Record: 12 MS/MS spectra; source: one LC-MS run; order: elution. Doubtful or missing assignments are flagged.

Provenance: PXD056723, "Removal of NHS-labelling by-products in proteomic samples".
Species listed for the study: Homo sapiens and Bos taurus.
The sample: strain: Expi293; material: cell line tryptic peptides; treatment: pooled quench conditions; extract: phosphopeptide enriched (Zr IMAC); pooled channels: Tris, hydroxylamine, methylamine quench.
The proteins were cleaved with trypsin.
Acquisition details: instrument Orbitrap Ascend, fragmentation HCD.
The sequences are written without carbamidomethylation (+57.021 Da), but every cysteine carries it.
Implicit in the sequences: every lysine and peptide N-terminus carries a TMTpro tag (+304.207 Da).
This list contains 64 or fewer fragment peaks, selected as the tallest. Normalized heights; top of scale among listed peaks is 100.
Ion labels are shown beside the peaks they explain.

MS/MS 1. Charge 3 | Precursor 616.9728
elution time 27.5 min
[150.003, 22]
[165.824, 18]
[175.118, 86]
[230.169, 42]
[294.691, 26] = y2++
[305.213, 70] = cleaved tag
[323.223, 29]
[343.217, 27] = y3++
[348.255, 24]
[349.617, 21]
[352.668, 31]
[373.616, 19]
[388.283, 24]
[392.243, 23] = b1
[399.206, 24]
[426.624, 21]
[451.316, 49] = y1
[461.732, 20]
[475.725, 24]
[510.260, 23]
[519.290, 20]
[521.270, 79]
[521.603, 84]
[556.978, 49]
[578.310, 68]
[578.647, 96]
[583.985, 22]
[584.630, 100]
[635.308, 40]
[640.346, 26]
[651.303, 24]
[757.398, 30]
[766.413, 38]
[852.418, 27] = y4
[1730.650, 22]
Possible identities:
#1 SGVTNM(ox)SS(ph)PHK, more likely than not, 80%
#2 SGVTNM(ox)S(ph)SPHK, less likely, 5%
#3 none of these, less likely, 15%

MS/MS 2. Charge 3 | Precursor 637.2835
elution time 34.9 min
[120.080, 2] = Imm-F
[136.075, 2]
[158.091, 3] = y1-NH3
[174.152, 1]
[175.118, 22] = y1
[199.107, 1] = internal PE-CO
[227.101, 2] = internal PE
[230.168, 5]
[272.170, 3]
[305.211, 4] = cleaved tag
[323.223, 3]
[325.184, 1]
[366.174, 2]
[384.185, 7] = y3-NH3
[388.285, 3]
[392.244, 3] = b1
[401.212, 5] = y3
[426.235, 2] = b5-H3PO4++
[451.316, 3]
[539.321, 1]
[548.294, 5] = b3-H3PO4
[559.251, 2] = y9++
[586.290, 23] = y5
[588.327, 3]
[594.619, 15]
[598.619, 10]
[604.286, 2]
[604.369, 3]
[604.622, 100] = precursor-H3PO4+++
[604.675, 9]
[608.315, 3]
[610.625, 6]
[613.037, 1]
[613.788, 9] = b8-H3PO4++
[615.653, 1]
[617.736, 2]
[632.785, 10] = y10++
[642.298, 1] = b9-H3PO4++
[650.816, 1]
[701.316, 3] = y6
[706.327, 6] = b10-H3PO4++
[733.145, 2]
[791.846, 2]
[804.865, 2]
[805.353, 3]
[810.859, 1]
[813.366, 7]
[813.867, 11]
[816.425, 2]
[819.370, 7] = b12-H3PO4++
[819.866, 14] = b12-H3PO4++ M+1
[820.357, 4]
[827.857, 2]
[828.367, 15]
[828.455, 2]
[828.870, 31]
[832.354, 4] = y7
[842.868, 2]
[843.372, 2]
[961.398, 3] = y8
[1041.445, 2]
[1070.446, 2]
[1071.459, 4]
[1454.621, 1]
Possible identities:
#1 SSS(ph)FREMDGQPER, more likely than not, 80%
#2 SS(ph)SFREMDGQPER, less likely, 15%

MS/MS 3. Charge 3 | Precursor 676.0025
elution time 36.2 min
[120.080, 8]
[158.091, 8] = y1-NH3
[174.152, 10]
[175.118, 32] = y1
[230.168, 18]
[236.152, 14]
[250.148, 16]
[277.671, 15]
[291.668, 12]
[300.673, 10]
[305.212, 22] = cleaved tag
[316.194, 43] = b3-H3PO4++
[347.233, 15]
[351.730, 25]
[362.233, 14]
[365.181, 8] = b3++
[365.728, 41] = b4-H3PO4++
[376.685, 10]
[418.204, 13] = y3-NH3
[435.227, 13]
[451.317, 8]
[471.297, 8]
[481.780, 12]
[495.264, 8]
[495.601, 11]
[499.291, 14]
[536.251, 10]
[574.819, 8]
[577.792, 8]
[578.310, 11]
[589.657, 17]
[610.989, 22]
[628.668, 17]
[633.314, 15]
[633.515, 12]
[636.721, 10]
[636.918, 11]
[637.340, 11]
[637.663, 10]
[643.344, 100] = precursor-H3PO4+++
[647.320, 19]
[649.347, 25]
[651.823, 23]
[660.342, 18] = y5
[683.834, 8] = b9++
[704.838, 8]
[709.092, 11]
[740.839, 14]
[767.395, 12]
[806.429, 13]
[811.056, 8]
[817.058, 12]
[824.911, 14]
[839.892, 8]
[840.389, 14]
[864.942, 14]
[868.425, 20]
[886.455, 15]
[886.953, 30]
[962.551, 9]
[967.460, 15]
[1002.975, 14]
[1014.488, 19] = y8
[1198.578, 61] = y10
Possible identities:
#1 RTS(ph)VPSPEQPQPYR, highly likely, 85%
#2 RT(ph)SVPSPEQPQPYR, less likely, 5%
Error: -7.3 ppm
Order taken from the database: R1-S3, P5-S6, P7-Q9, P10-Y13

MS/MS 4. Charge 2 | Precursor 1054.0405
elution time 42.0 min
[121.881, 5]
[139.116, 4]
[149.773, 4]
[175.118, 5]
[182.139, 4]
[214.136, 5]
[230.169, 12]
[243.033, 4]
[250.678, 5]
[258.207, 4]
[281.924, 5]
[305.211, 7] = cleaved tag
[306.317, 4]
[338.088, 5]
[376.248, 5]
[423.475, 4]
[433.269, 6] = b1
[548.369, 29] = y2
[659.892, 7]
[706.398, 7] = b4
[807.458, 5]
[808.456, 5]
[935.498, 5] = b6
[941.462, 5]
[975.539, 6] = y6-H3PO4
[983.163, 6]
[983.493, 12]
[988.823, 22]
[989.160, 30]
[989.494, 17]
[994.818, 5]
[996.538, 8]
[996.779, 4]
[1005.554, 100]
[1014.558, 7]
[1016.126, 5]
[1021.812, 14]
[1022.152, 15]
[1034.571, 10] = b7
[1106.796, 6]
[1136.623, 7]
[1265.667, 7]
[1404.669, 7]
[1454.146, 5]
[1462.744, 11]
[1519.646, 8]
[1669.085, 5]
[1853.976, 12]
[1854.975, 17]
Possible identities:
#1 QSSVTQVTEQS(ph)PK, highly likely, 85%
#2 QSSVTQVT(ph)EQSPK, less likely, 5%
Error: -9.0 ppm
Order taken from the database: S2-V4, T5-Q6, T8-S11, P12-K13

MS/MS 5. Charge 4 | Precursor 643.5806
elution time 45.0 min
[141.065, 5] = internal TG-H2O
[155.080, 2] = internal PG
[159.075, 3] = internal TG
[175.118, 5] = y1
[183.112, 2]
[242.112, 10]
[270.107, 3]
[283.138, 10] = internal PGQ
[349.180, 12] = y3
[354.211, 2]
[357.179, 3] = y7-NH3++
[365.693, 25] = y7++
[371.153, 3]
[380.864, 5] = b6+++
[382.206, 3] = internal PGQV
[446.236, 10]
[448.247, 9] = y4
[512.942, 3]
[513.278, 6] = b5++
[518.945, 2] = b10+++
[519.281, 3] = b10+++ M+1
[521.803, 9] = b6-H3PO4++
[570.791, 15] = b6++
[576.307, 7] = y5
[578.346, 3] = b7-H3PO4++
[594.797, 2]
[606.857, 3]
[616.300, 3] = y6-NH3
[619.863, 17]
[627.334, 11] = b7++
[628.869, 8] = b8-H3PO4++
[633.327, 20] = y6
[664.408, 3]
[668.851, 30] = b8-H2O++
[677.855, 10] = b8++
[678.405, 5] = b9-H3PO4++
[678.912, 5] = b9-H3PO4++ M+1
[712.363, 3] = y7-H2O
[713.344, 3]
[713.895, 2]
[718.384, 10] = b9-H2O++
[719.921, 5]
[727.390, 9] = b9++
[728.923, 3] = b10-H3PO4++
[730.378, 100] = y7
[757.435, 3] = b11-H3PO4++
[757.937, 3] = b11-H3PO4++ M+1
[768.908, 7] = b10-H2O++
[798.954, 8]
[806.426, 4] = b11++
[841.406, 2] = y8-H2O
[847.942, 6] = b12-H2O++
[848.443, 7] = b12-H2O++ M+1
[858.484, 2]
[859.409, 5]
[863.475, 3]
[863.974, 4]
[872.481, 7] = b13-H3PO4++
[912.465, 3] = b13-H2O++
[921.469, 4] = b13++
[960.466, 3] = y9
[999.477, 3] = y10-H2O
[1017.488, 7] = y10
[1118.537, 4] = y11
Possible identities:
#1 RRS(ph)IQDLTVTGTEPGQVSSR, almost certain, 99%
Error: -8.0 ppm
Order taken from the database: R1-Q5, T12-E13

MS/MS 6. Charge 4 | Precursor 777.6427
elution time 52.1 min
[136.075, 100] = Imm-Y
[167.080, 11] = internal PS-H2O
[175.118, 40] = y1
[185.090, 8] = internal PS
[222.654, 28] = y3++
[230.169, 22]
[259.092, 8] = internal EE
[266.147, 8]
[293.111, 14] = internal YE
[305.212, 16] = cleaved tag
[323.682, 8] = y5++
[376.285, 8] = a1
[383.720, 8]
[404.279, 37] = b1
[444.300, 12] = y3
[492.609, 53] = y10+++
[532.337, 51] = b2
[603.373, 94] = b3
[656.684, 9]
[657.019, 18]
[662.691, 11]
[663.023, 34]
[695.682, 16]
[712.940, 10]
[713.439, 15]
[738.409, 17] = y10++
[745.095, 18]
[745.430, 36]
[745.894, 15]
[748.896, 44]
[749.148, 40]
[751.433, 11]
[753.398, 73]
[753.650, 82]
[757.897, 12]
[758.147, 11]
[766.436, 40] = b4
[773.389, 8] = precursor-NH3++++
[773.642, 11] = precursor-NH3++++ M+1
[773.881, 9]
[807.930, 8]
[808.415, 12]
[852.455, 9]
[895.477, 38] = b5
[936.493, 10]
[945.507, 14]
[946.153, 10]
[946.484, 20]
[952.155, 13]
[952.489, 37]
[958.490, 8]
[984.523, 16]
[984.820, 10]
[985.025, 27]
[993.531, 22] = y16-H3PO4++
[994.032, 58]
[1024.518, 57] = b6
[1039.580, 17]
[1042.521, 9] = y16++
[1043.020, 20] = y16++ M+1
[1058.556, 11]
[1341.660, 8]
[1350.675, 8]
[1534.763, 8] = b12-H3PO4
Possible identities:
#1 VQAYEEPSVASS(ph)PNGKESDLRR, about even, 55%
#2 VQAYEEPS(ph)VASSPNGKESDLRR, less likely, 20%
#3 VQAYEEPSVAS(ph)SPNGKESDLRR, less likely, 15%

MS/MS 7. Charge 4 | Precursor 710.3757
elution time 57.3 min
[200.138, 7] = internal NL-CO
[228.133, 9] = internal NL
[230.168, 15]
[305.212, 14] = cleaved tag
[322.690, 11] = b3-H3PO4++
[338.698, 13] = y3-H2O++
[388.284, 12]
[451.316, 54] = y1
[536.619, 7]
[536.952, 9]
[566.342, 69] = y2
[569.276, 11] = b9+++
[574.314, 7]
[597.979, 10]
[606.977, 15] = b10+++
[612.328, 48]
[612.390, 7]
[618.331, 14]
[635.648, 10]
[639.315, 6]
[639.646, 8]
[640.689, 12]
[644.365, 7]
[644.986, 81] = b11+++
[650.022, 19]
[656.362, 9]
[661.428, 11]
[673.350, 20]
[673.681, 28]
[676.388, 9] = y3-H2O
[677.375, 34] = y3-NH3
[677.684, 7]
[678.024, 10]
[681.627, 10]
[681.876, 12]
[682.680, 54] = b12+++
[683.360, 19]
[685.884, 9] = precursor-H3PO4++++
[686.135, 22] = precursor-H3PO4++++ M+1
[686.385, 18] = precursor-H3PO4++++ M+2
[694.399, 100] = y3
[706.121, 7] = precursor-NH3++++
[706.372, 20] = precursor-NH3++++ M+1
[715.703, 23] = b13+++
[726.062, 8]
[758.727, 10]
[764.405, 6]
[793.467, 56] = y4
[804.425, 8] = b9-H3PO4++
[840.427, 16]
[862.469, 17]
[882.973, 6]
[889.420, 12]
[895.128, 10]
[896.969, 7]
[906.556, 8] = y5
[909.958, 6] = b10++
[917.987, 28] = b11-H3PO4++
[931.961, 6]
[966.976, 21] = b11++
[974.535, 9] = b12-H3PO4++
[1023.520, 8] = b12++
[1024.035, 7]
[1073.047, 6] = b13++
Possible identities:
#1 RNS(ph)AKGCENLNIVQDK, about even, 50%
#2 RNS(ph)AKGCENLNLVQDK, about even, 50%

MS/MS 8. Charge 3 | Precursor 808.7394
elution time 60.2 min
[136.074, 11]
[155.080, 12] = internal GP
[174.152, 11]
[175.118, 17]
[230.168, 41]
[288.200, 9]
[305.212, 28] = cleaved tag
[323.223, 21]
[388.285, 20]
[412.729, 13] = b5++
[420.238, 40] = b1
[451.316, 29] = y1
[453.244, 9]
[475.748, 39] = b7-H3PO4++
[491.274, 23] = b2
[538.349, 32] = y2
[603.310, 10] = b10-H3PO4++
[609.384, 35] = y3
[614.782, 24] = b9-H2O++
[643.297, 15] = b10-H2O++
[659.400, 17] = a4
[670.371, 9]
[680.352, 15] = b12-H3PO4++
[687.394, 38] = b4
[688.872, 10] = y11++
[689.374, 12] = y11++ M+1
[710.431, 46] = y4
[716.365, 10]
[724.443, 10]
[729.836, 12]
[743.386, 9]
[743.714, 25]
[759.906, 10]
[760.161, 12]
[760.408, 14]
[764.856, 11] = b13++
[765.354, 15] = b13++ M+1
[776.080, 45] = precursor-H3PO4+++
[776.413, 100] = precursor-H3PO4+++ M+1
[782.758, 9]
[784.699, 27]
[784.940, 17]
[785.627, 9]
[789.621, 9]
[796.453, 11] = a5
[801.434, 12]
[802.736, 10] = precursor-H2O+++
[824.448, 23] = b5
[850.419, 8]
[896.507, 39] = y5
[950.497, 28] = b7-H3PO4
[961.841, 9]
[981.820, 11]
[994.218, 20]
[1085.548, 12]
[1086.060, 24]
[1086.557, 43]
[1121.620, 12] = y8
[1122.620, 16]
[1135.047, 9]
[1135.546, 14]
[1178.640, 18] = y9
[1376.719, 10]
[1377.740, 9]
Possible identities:
#1 DAPVHGS(ph)PTGPGAWTASK, almost certain, 99%
Error: -6.9 ppm
Order taken from the database: P3-V4, G6-S7, P8-T9, P11-A13

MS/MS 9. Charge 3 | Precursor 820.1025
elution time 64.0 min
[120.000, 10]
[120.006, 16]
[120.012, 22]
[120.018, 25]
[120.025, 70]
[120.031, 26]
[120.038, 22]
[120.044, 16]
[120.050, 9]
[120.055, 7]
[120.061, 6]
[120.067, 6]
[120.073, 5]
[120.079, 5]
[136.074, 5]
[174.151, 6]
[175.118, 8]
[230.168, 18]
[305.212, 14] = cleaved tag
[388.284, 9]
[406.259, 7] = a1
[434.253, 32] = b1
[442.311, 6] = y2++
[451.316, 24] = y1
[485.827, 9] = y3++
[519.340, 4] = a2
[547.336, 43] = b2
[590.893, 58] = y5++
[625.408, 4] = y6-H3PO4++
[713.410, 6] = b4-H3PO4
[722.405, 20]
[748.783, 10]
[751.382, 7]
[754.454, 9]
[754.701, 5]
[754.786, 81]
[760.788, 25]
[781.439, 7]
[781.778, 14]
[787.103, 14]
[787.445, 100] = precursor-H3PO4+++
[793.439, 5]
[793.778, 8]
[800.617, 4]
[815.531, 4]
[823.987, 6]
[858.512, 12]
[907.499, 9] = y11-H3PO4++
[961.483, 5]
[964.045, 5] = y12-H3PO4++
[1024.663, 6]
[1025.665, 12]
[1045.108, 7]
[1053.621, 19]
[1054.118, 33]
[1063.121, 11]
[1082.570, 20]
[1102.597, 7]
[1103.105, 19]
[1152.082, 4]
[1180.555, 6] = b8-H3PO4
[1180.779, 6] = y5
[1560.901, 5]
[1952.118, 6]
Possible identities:
#1 EIPS(ph)ATQS(ph)PISKK, more likely than not, 70%
#2 EIPSAT(ph)QS(ph)PISKK, less likely, 25%

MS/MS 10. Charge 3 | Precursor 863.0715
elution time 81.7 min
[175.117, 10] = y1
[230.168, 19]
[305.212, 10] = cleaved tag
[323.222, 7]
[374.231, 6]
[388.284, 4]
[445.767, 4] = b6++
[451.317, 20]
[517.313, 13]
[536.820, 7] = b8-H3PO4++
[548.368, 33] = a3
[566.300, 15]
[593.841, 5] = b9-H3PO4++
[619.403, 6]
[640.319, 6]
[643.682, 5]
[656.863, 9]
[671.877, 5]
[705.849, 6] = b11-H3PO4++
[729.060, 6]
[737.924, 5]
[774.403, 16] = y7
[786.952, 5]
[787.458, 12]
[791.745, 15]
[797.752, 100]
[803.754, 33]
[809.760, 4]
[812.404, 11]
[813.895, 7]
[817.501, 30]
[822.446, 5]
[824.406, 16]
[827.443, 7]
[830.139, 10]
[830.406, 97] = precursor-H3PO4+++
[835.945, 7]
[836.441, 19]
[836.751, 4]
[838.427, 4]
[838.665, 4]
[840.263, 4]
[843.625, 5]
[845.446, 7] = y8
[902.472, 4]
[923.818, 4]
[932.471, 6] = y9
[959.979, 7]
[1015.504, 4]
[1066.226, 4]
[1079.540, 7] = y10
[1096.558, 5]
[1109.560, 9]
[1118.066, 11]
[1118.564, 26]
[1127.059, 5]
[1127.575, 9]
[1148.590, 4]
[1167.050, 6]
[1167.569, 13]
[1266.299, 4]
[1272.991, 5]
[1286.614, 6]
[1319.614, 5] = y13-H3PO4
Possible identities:
#1 TGLSARLS(ph)NGS(ph)FSAPSLTNSR, more likely than not, 70%
#2 TGLS(ph)ARLSNGS(ph)FSAPSLTNSR, less likely, 10%
#3 T(ph)GLSARLSNGS(ph)FSAPSLTNSR, less likely, 10%

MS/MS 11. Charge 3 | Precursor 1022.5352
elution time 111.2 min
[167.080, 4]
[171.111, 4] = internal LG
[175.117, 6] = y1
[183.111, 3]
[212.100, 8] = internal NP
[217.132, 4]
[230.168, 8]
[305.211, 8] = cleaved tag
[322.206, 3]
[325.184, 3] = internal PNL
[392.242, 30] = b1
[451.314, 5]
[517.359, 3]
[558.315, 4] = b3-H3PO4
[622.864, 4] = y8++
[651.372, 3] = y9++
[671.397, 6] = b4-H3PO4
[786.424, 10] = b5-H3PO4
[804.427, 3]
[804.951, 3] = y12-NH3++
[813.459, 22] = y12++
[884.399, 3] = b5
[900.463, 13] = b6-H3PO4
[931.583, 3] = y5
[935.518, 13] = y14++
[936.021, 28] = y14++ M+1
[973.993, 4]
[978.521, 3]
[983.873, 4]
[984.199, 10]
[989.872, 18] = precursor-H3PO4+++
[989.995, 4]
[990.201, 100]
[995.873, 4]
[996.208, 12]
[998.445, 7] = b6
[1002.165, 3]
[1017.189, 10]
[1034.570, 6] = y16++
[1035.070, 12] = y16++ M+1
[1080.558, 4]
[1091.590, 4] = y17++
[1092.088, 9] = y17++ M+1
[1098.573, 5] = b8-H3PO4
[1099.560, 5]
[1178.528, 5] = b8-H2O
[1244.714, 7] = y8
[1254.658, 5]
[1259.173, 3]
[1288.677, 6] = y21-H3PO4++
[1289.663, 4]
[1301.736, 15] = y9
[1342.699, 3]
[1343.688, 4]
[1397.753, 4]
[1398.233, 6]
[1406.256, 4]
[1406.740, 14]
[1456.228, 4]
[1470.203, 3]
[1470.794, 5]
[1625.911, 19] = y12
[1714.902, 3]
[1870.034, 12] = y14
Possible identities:
#1 SPS(ph)LDNPTPFPNLGPSENPLKR, almost certain, 98%
Error: -1.4 ppm
Order taken from the database: P2-D5, P7-T8, P9-F10, P11-L13, P15-E17, N18-K21

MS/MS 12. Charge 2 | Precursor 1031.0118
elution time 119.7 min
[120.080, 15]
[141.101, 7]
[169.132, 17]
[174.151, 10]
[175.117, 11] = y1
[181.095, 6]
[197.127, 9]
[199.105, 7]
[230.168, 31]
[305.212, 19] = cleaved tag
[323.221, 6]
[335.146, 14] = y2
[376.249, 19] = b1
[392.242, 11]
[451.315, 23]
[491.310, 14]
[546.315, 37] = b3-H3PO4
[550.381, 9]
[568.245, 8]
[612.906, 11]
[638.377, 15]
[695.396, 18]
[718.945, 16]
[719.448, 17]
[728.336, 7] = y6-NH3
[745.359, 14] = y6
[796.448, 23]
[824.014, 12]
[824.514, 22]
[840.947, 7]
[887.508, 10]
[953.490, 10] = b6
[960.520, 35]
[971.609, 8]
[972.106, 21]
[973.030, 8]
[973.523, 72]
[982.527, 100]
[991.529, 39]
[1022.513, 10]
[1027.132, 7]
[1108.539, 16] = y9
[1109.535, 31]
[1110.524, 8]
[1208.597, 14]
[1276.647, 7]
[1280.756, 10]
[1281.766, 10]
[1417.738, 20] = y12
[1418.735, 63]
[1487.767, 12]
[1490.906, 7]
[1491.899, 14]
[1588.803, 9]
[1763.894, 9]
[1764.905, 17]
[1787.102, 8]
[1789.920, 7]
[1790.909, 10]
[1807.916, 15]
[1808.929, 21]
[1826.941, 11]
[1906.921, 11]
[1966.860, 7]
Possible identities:
#1 ATS(ph)PLVSLYPALECR, highly likely, 85%
#2 none of these, less likely, 15%
Error: -12.0 ppm
Order taken from the database: T2-S3, P4-V6, S7-Y9, P10-E13